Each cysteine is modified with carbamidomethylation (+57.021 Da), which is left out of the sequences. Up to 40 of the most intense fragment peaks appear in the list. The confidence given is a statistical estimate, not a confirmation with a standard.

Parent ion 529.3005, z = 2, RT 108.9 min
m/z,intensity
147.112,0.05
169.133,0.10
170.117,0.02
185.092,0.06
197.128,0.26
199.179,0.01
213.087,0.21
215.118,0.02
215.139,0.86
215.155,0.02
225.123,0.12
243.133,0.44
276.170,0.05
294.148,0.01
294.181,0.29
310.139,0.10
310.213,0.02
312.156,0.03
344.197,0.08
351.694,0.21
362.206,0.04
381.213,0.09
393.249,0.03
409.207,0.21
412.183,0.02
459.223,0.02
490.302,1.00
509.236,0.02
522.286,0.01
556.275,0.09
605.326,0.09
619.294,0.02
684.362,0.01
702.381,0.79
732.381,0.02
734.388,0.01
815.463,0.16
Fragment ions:
147.112	y1 +K
294.181	y2 +F
393.249	y3 +V
490.302	y4 +P
605.326	y5 +D
702.381	y6 +P
351.694	y6^2+
815.463	y7 +I
243.133	b2 +EI
276.170	y2-H2O
225.123	b2-H2O
215.139	a2
169.133	PV-CO internal
185.092	PD-CO internal
197.128	PV internal
213.087	PD internal
310.139	PDP internal
312.156	DPV internal
344.197	PVF internal
409.207	PDPV internal
459.223	DPVF internal
556.275	PDPVF internal
Candidate peptides: {"EIIPDPVFK": "99%"}
Modified residues: none
Calculated mass: 1056.5855 Da
Mass error: +0.8 ppm
Backbone bonds with an ion: 7 of 8
Protein: Small ribosomal subunit protein uS7 (rpsG, Q6MJ12)
Position in protein: 11-19
Taxon: Bdellovibrio bacteriovorus
Observed mass: 1056.586 Da

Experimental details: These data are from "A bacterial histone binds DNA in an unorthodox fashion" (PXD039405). Experimental condition: organism: Bdellovibrio bacteriovorus; material: cells; extract: whole cell extract; method: Q Exactive, HCD, 120 min gradient. Cleavage enzyme: trypsin. MS2 fragmentation method: HCD.